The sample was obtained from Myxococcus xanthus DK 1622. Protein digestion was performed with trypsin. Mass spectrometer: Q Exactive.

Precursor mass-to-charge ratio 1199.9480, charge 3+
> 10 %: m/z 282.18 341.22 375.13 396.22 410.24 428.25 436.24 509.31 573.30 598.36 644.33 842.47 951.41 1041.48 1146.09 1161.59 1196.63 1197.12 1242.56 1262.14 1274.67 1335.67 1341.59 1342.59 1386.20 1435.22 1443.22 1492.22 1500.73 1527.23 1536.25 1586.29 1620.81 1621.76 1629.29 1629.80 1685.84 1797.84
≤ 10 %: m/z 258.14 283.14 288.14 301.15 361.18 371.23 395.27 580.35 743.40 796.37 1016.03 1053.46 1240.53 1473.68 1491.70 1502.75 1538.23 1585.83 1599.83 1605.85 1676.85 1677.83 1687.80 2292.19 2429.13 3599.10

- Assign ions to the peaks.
  y4 436.24, y5 +H 573.30, y6 +A 644.33, y7 +V 743.40, y8 +V 842.47, y11 +GFD 1161.59, y12 +L 1274.67, y15 +PLD 1599.83, y18^2 +FQR 1016.03, y20^2 +PY 1146.09, y21^2 +T 1196.63, y22^2 +M 1262.14, y23^2 +F 1335.67, y24^2 +T 1386.20, y25^2 +N 1443.22, y26^2 +D 1500.73, y27^2 +A 1536.25, y29^2 +SV 1629.29, y30^2 +L 1685.84, b3 +NIL 341.22, b4 +S 428.25, b6 +VA 598.36, y26-18^2 1491.70, y26-17^2 1492.22, y27-18^2 1527.23, y29-17^2 1620.81, y30-18^2 1676.85, b4-18 410.24, b5-18 509.31, b6-18 580.35, int SVA 258.14, int LSVA 371.23, y21^2 isotope 1197.12, y29^2 isotope 1629.80

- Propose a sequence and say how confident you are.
  NILSVADNTFMTPYFQRPLDLGFDVVAHSTTK
ID confidence: 0.90

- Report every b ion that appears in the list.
  b3, b4 and b6.

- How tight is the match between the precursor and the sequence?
  The theoretical m/z is 1199.9397, which gives an error of +6.9 ppm.